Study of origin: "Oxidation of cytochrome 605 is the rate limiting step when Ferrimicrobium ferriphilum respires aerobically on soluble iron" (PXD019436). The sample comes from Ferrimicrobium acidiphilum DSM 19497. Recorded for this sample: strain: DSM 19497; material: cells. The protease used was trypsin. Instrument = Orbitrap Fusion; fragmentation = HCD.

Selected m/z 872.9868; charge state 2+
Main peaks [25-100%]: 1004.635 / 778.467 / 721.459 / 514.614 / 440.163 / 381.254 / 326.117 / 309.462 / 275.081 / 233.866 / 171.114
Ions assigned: 326.117 y2 | 440.163 y3 | 171.114 b2 | 381.254 b4 | 721.459 b8 | 778.467 b9 | 1004.635 b11 | 275.081 internal NC[+57.0215]
Leading candidate: VALPLGLGGLISTINC[+57.0215]F, probability 0.90
Molecular formula: C80H133N19O22S | Monoisotopic mass: 1743.9593 Da | Bond coverage: 7 of 16 | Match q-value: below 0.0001 | Organism: Ferrimicrobium acidiphilum